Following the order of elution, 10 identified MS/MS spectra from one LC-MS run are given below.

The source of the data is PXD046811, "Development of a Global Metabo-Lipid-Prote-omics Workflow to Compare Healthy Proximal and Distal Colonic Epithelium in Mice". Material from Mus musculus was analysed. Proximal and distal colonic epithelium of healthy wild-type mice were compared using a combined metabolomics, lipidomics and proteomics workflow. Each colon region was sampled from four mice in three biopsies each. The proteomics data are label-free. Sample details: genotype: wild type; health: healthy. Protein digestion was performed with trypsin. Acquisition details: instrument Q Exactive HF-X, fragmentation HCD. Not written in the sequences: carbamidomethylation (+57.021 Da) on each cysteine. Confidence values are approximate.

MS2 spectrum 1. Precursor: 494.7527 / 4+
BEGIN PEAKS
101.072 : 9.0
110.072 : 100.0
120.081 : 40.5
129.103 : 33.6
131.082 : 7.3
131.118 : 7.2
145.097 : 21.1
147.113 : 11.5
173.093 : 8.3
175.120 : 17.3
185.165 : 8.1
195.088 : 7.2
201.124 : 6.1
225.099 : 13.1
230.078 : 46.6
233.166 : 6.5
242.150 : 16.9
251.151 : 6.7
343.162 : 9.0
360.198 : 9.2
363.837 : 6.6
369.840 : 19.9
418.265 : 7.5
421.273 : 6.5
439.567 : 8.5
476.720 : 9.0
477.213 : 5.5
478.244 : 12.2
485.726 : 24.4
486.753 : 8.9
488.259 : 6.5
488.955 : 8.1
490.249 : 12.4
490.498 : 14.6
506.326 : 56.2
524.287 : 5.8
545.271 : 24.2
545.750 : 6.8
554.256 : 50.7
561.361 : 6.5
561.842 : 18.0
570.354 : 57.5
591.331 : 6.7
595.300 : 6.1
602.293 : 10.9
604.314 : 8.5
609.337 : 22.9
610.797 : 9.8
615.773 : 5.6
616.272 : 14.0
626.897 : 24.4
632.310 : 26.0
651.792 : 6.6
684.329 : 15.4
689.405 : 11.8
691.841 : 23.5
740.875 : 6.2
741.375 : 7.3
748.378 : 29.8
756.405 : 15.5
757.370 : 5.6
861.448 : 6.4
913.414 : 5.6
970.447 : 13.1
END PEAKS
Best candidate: HSASLIFLHGSGHSGQGQR (prob. 99%)
PTMs: none
Intensity explained: 49%
Bond coverage: 12 of 18
Identified fragments: 110.072 = Imm-H | 554.256 = y11 2+ | 120.081 = Imm-F | 632.310 = y6 | 485.726 = y10 2+ | 609.337 = b6 | 369.840 = y11 3+ | 175.120 = y1 | 756.405 = b7 | 684.329 = y13 2+ | 490.498 = p-NH3 4+ | 970.447 = y10 | 225.099 = b2 | 490.249 = p-H2O 4+ | 478.244 = b5-H2O | 602.293 = y12-NH3 2+ | 610.797 = y12 2+ | 360.198 = y3 | 101.072 = Imm-Q | 476.720 = y10-H2O 2+ | 604.314 = b12 2+ | 741.375 = y14 2+ isotope | 195.088 = internal HG | 251.151 = internal LH | 591.331 = b6-H2O | 488.259 = y4 | 740.875 = y14 2+ | 201.124 = internal SL | 913.414 = y9 | 477.213 = y10-NH3 2+

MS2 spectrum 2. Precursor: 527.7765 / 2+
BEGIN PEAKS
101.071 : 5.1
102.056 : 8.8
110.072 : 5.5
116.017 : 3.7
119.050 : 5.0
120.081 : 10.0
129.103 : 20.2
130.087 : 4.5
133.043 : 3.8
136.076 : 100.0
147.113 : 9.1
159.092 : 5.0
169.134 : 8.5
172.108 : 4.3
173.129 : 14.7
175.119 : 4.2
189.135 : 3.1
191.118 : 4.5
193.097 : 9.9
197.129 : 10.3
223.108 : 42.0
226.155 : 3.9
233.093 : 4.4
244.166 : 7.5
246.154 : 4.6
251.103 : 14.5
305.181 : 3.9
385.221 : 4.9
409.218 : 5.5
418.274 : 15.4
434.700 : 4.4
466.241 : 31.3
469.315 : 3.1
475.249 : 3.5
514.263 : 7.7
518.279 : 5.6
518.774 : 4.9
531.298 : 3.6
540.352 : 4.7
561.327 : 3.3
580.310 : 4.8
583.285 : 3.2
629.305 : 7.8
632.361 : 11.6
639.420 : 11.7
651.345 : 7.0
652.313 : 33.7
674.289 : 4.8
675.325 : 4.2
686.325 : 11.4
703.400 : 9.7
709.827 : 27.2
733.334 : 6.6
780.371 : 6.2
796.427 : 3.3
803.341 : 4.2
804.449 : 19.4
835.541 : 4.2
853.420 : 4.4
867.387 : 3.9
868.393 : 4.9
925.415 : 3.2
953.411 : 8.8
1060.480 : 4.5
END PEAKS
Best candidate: SYTAAEATLK (prob. 99%)
PTMs: none
Intensity explained: 41%
Bond coverage: 5 of 9
Identified fragments: 136.076 = Imm-Y | 223.108 = a2 | 129.103 = y1-H2O | 804.449 = y8 | 251.103 = b2 | 632.361 = y6 | 703.400 = y7 | 147.113 = y1 | 102.056 = Imm-E | 518.774 = p-H2O 2+ | 130.087 = y1-NH3 | 233.093 = b2-H2O | 475.249 = y9-H2O 2+ | 561.327 = y5

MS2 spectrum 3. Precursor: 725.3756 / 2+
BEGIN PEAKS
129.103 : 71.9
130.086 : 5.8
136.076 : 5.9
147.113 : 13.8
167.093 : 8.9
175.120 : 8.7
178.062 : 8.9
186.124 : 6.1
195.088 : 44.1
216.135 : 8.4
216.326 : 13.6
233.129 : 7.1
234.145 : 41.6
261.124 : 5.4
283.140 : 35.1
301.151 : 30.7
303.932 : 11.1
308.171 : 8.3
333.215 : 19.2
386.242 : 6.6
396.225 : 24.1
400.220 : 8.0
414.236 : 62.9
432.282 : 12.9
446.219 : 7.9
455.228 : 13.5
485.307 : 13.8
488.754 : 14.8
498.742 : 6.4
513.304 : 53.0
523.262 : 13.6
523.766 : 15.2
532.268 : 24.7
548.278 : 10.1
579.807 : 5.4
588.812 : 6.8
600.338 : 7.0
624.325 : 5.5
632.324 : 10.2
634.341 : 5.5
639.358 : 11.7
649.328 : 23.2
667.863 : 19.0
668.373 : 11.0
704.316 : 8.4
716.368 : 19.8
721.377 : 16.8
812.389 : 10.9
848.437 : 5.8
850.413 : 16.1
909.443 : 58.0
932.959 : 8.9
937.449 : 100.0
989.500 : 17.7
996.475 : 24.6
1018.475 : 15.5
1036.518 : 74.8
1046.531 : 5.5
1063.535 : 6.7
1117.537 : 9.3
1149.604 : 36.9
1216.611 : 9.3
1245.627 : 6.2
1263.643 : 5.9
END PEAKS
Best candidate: DGKLVSESSDVVSK (prob. 99%)
PTMs: none
Intensity explained: 62%
Bond coverage: 12 of 13
Identified fragments: 937.449 = y9 | 1036.518 = y10 | 129.103 = y1-H2O | 414.236 = b4 | 513.304 = b5 | 234.145 = y2 | 1149.604 = y11 | 283.140 = b3-H2O | 301.151 = b3 | 396.225 = b4-H2O | 716.368 = p-H2O 2+ | 333.215 = y3 | 667.863 = y13 2+ | 721.377 = y7 | 850.413 = y8 | 1018.475 = b10 | 147.113 = y1 | 485.307 = a5 | 432.282 = y4 | 639.358 = y12 2+ | 1117.537 = b11 | 1216.611 = b12 | 216.135 = y2-H2O | 600.338 = b6 | 386.242 = a4 | 186.124 = internal GK | 130.086 = y1-NH3 | 634.341 = y6

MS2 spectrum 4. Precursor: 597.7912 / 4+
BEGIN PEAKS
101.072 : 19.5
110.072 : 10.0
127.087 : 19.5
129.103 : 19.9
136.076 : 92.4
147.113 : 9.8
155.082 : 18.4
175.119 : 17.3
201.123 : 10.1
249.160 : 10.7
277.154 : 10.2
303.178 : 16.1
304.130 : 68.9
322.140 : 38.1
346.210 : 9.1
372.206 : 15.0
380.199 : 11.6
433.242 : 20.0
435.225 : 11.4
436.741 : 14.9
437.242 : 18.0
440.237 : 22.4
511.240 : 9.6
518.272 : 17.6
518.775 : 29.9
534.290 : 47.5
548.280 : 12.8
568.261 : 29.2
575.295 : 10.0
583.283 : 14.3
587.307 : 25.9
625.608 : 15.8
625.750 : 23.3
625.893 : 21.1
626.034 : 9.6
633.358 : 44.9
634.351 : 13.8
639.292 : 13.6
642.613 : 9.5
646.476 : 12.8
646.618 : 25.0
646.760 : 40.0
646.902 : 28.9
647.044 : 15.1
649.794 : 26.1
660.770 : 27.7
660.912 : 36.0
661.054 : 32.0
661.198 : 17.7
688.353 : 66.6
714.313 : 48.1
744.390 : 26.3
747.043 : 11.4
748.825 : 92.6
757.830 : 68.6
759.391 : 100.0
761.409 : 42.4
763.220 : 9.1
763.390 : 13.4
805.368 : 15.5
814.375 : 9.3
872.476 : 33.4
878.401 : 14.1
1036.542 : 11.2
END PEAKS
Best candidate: RAPEEVSDHNYESIQVTSAQK (prob. 99%)
PTMs: none
Intensity explained: 39%
Bond coverage: 12 of 20
Identified fragments: 748.825 = b13-H2O 2+ | 136.076 = Imm-Y | 757.830 = b13 2+ | 714.313 = b12 2+ | 534.290 = y5 | 633.358 = y6 | 568.261 = b10 2+ | 744.390 = y7-NH3 | 649.794 = b11 2+ | 433.242 = y4 | 129.103 = y1-H2O | 101.072 = Imm-Q | 805.368 = b14-H2O 2+ | 372.206 = y7-H2O 2+ | 583.283 = b5 | 878.401 = b15 2+ | 110.072 = Imm-H | 147.113 = y1 | 511.240 = b9 2+ | 814.375 = b14 2+ | 346.210 = y3
Likely co-fragmented peptide: GTYLATFHQR/2 at m/z 597.31, with 175.119 = y1 | 303.178 = y2 | 322.140 = b3 | 435.225 = b4 | 440.237 = y3 | 587.307 = y4 | 688.353 = y5 | 759.391 = y6 | 872.476 = y7

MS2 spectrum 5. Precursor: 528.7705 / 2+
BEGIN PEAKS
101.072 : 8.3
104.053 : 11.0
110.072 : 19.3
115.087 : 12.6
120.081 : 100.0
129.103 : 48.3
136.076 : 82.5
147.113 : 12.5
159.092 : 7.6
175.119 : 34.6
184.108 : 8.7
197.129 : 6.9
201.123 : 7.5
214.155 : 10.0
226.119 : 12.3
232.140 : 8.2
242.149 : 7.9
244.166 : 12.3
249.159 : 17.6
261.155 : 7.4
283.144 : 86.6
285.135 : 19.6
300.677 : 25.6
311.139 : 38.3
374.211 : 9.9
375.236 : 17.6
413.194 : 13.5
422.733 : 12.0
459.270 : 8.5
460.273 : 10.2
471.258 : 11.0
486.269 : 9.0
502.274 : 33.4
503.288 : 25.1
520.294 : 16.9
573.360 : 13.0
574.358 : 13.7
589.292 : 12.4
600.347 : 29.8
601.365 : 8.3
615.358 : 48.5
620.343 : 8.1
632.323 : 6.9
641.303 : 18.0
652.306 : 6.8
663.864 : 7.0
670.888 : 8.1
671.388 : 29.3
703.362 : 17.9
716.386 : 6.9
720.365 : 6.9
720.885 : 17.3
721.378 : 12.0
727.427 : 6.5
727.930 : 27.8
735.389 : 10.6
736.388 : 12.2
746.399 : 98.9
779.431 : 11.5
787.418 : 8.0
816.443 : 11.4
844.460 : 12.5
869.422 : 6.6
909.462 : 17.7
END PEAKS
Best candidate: FYMLQQAR (prob. 99%)
PTMs: none
Intensity explained: 46%
Bond coverage: 6 of 7
Identified fragments: 120.081 = Imm-F | 746.399 = y6 | 283.144 = a2 | 136.076 = Imm-Y | 615.358 = y5 | 311.139 = b2 | 175.119 = y1 | 502.274 = y4 | 909.462 = y7 | 104.053 = Imm-M | 214.155 = internal LQ-CO | 374.211 = y3 | 101.072 = Imm-Q | 242.149 = internal LQ
Likely co-fragmented peptide: FHQLDIDNPQSIR/3 at m/z 528.27, with 285.135 = b2 | 375.236 = y3 | 413.194 = b3 | 600.347 = y5 | 641.303 = b5 | 869.422 = b7

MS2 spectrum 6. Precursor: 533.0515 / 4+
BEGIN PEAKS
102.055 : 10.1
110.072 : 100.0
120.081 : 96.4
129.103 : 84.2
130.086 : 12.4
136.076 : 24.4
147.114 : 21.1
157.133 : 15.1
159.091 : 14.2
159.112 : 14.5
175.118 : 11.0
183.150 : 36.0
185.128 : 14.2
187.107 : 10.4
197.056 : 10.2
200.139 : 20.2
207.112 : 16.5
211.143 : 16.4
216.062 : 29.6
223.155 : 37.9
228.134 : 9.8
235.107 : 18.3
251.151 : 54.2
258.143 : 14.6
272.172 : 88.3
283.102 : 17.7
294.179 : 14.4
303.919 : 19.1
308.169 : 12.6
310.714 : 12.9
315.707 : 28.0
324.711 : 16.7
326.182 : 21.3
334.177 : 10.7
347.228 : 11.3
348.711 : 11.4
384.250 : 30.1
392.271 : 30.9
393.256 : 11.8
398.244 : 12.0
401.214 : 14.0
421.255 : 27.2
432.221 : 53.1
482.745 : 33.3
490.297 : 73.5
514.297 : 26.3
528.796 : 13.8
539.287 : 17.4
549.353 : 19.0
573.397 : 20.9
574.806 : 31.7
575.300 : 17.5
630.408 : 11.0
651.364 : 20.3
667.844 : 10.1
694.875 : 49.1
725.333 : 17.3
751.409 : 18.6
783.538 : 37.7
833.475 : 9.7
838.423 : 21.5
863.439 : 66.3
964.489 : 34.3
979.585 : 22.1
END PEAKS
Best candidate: HLGIKVFSVAITPDHLEPR (prob. 99%)
PTMs: none
Intensity explained: 57%
Bond coverage: 15 of 18
Identified fragments: 110.072 = Imm-H | 120.081 = Imm-F | 272.172 = y2 | 863.439 = y7 | 251.151 = b2 | 432.221 = y7 2+ | 223.155 = a2 | 964.489 = y8 | 482.745 = y8 2+ | 574.806 = y10 2+ | 315.707 = b6-H2O 2+ | 421.255 = b4 | 514.297 = y4 | 326.182 = y5 2+ | 651.364 = y5 | 549.353 = b5 | 235.107 = internal FS | 539.287 = y9 2+ | 324.711 = b6 2+ | 207.112 = internal FS-CO | 157.133 = internal AI-CO | 258.143 = internal SVA | 159.112 = internal SV-CO | 185.128 = internal AI | 401.214 = y3 | 528.796 = p-NH3 4+ | 308.169 = b3 | 398.244 = b7 2+ | 630.408 = b6-H2O | 175.118 = y1 | 334.177 = internal VFS | 187.107 = internal SV | 102.055 = Imm-E | 667.844 = y12 2+

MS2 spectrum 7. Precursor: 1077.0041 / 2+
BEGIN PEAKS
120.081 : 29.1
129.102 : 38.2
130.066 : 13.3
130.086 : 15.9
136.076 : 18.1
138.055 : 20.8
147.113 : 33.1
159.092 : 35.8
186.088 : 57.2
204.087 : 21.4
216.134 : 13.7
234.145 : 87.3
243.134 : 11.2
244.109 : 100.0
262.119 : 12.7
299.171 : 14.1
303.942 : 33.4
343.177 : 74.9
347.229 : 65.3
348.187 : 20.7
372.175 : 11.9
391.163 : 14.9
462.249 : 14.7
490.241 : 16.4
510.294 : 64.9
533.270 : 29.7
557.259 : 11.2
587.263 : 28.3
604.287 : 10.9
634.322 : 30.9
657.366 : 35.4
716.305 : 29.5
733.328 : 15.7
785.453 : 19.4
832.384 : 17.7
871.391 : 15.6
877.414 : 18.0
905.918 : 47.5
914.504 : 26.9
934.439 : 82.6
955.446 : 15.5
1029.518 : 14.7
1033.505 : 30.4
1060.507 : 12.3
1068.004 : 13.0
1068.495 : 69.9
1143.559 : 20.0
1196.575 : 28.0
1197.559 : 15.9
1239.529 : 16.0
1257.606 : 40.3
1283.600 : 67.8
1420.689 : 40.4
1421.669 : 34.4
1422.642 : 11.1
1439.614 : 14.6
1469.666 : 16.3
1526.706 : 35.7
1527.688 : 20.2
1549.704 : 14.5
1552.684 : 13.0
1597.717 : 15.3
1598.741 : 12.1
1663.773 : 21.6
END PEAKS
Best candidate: WGVFNEYNNDEKFYLSK (prob. 99%)
PTMs: none
Intensity explained: 61%
Bond coverage: 15 of 16
Identified fragments: 244.109 = b2 | 234.145 = y2 | 343.177 = b3 | 1068.495 = p-NH3 2+ | 347.229 = y3 | 510.294 = y4 | 905.918 = y14 2+ | 1420.689 = y11 | 1257.606 = y10 | 129.102 = y1-H2O | 159.092 = Imm-W | 657.366 = y5 | 147.113 = y1 | 716.305 = b6-NH3 | 120.081 = Imm-F | 587.263 = b5-NH3 | 914.504 = y7 | 1663.773 = y13 | 1143.559 = y9 | 785.453 = y6 | 136.076 = Imm-Y | 832.384 = y13 2+ | 490.241 = b4 | 1239.529 = b10 | 130.086 = y1-NH3 | 733.328 = b6 | 955.446 = y15 2+ | 391.163 = internal FNE | 1029.518 = y8 | 462.249 = a4 | 1549.704 = y12 | 216.134 = y2-H2O | 1068.004 = p-H2O 2+ | 262.119 = internal FN | 604.287 = b5

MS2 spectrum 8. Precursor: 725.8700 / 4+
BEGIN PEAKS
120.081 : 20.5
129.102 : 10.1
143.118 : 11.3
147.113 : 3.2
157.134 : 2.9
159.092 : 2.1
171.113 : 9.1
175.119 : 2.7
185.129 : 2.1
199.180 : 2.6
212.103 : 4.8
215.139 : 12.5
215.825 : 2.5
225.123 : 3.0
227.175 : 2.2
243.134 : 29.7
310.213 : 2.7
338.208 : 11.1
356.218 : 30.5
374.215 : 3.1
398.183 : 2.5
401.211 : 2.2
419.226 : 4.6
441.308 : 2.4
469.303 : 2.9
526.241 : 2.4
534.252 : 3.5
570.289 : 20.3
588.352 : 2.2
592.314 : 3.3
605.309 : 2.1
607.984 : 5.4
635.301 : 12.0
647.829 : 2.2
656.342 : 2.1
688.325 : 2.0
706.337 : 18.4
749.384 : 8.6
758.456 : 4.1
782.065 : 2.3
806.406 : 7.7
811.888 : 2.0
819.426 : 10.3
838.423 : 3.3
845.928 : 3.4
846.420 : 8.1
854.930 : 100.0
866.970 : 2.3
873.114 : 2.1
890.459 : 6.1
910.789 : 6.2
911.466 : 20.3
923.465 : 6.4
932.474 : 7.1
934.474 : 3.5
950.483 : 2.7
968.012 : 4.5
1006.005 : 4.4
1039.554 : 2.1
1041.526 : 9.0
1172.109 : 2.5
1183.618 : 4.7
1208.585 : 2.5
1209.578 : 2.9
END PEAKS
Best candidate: VANDSAPEHALRPGFLSTFALATDQGSK (prob. 90%)
PTMs: none
Intensity explained: 32%
Bond coverage: 11 of 27
Identified fragments: 120.081 = Imm-F | 706.337 = y7 | 635.301 = y6 | 143.118 = a2 | 819.426 = y8 | 129.102 = y1-H2O | 171.113 = b2 | 1041.526 = b20 2+ | 932.474 = b18 2+ | 923.465 = b18-H2O 2+ | 910.789 = y26 3+ | 890.459 = y9 | 419.226 = y4 | 1006.005 = b19 2+ | 934.474 = y27 3+ | 534.252 = y5 | 147.113 = y1 | 1209.578 = y12-NH3 isotope | 1208.585 = y12-NH3 | 1172.109 = y22 2+ | 401.211 = y4-H2O | 688.325 = y7-H2O

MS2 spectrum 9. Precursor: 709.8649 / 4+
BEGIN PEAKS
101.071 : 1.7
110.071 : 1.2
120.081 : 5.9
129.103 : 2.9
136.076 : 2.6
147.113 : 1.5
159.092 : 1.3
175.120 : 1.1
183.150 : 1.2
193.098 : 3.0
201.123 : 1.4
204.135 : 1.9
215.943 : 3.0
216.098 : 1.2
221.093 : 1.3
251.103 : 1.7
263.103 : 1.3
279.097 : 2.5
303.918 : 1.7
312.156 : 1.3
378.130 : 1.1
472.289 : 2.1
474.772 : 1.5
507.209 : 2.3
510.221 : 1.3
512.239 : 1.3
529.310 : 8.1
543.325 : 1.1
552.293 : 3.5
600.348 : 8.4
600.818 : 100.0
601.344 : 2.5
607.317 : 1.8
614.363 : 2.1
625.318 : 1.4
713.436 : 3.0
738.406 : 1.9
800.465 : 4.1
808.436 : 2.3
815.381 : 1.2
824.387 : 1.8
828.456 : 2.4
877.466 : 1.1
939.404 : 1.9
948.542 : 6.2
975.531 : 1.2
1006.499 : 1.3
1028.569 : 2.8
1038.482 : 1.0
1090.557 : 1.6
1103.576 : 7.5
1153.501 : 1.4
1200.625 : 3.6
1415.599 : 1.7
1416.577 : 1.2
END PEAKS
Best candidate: QSPVDIDTATAQHDPALQPLLISYDK (prob. 90%)
PTMs: none
Intensity explained: 14%
Bond coverage: 7 of 25
Identified fragments: 948.542 = y8 | 129.103 = y1-H2O | 136.076 = Imm-Y | 738.406 = y6 | 824.387 = b16 2+ | 607.317 = y5-H2O | 101.071 = a1 | 1090.557 = y20-NH3 2+ | 474.772 = y8 2+ | 147.113 = y1 | 625.318 = y5 | 510.221 = b5-NH3 | 512.239 = y4 | 110.071 = Imm-H | 815.381 = b16-H2O 2+ | 216.098 = b2

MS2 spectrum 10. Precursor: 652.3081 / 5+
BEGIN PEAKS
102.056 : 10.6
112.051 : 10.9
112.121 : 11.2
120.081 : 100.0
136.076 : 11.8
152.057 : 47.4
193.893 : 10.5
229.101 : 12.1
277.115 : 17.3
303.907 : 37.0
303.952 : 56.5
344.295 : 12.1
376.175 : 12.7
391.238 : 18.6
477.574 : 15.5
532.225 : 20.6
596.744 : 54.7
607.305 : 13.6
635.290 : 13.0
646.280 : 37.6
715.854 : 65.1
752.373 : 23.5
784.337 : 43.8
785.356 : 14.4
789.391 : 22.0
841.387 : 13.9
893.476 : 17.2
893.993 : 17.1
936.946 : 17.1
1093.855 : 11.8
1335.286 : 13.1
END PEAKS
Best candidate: RHPDEPSEDEVFELFPMFMGGLLSAHNR (prob. 90%)
PTMs: none
Intensity explained: 52%
Bond coverage: 8 of 27
Identified fragments: 120.081 = Imm-F | 715.854 = y13 2+ | 596.744 = b10 2+ | 784.337 = b13 2+ | 646.280 = b11 2+ | 789.391 = y14 2+ | 532.225 = b9 2+ | 477.574 = y13 3+ | 607.305 = y16 3+ | 635.290 = b5 | 229.101 = internal PM | 102.056 = Imm-E